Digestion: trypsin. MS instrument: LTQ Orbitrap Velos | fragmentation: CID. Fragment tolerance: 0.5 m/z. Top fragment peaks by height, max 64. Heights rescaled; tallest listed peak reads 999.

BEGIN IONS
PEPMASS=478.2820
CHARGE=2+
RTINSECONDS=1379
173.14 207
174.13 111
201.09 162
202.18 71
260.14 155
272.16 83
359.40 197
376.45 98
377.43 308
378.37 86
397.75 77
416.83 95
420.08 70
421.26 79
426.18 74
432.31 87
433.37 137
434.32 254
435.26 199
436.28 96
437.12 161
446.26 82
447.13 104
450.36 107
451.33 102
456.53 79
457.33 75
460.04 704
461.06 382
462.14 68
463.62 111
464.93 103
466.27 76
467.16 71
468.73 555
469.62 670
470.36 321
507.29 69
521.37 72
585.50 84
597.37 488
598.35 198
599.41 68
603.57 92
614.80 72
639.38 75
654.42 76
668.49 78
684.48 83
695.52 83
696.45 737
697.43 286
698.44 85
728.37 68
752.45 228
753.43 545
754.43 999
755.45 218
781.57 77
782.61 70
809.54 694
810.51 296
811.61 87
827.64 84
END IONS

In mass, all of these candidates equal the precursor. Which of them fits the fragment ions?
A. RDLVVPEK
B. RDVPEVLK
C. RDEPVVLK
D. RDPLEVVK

B, RDVPEVLK.

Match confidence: 99%
Fragment assignments:
260.14 → y2+
359.40 → y3+
585.50 → y5+
684.48 → y6+
272.16 → b2+
597.37 → b5+
696.45 → b6+
809.54 → b7+
450.36 → b4-H2O+
668.49 → a6+
469.62 → p-H2O++
598.35 → b5+ isotope
697.43 → b6+ isotope
810.51 → b7+ isotope